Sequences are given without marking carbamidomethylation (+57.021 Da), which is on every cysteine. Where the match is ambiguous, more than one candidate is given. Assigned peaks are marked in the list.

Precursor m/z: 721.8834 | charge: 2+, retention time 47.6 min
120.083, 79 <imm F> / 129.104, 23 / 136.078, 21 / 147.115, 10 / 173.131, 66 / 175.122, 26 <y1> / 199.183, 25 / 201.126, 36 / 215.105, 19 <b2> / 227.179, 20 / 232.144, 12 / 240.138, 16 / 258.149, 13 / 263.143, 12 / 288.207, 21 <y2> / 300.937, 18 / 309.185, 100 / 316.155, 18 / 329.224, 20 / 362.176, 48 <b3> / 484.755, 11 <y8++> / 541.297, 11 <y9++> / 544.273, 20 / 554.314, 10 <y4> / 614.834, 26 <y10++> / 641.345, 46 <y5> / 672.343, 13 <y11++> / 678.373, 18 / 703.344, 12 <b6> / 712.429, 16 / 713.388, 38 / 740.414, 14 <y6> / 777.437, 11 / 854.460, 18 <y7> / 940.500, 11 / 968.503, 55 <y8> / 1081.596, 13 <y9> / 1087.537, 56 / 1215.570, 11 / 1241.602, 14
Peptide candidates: {"VDFINNVSHELR": 0.99}
PTMs: none; Theoretical neutral mass: 1441.7314 Da; Precursor error: +14.5 ppm; Neutral mass: 1441.752 Da; Residues the ladder does not order: H9-E10
Apparently also in the isolation window: SIDADYVM(ox)VTVGR/2 at m/z 721.36, with b2 201.13, y2 232.14, b3 316.16, y6 678.37, y7 777.44, y8 940.50, y11 1241.60

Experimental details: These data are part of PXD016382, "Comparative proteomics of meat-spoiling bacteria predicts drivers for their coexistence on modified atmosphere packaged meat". Recorded for this sample: material: bacterial cells; medium: meat simulation medium; time: exponential growth phase. Protease: trypsin. Acquisition: HCD on Q Exactive HF-X.